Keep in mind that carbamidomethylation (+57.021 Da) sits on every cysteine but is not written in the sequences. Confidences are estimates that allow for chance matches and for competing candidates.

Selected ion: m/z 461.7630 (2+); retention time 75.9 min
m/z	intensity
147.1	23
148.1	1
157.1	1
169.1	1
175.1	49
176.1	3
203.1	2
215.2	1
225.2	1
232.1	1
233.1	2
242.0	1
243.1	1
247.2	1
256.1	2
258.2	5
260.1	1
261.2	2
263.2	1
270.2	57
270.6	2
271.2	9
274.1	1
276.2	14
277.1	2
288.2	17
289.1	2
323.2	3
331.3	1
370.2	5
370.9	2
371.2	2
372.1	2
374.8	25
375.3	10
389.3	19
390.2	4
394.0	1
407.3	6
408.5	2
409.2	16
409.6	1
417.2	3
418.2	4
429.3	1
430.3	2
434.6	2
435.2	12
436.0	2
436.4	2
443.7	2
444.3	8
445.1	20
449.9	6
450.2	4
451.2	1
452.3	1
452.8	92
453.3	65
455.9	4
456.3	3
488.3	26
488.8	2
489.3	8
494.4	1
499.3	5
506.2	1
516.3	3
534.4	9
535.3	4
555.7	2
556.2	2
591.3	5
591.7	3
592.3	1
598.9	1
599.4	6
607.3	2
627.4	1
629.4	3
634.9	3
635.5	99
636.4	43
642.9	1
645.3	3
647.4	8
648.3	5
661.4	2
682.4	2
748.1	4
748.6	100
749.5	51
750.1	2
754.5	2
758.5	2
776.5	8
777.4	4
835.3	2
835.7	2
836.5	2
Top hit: SSLFVLEK (99%)
Mods: none | Calculated mass: 921.5171 Da | Precursor error: -6.2 ppm | Explained intensity: 71% | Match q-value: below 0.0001 | Organism: Prymnesium parvum | Precursor neutral mass: 921.511 Da | Order taken from the database: none
Assignments: y1 or a2 (147.1) | b2 (175.1) | y2-H2O (258.2) | b3-H2O (270.2) | y2 (276.2) | b3 (288.2) | y6++ (374.8) | y3 (389.3) | y3 isotope (390.2) | a4 (407.3) | b4-H2O (417.2) | b4 (435.2) | prec-H2O++ (452.8) | y4 (488.3) | b5-H2O (516.3) | b5 (534.4) | b5 isotope (535.3) | b6-H2O (629.4) | y5 (635.5) | y5 isotope (636.4) | b6 (647.4) | y6 (748.6) | y6 isotope (749.5) | b7-H2O (758.5) | b7 (776.5) | b7 isotope (777.4) | y7 (835.7)

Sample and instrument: Source organism: Prymnesium parvum. The sample: strain: 12B1; material: lyophilized cell pellet; extract: tryptic peptides (urea/SDS lysate). Peptides were produced with trypsin as the protease. The spectra come from Orbitrap Fusion, and fragmentation was by CID. Low-resolution MS/MS; allow 0.5 m/z on fragment masses.